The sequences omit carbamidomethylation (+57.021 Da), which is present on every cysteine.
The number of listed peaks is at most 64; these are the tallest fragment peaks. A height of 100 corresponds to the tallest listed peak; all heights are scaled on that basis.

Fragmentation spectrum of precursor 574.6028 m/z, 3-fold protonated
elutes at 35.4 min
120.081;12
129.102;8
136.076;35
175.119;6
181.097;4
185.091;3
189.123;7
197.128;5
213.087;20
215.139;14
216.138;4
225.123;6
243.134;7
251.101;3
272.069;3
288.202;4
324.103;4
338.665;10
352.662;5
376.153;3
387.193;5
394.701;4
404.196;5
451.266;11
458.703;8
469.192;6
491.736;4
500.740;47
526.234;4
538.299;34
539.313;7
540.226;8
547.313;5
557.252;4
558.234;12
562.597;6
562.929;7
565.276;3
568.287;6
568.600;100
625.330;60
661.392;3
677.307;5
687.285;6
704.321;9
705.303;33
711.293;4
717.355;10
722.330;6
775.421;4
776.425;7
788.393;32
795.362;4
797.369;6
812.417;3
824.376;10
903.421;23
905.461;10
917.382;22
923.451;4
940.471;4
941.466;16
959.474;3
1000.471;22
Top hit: QCSKAFPDYSSYLR [secure, 99%]
Modifications: only the fixed ones
Molecular formula: C76H112N20O24S
Error: -0.8 ppm
Observed mass: 1720.787 Da
Order not fixed by the main ion series: S3-F6
Peaks accounted for: y1+ (175.12), y2+ (288.20), y3+ (451.27), y4+ (538.30), y5+ (625.33), y6+ (788.39), y6++ (394.70), y7+ (903.42), y8+ (1000.47), y8++ (500.74), y12++ (717.36), y13++ (797.37), b6+ (722.33), y8-H2O++ (491.74), b2-NH3+ (272.07), b5-H2O+ (557.25), b5-NH3+ (558.23), b6-H2O+ (704.32), b6-NH3+ (705.30), b6-H2O++ (352.66), b8-NH3+ (917.38), b8-H2O++ (458.70), prec-H2O+++ (568.60), internal PD-CO (185.09), internal PD (213.09), internal YS (251.10), internal PDY (376.15), F immonium (120.08), Y immonium (136.08)

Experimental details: Fragmentation | HCD. No biological sample was used; the peptides were synthesised.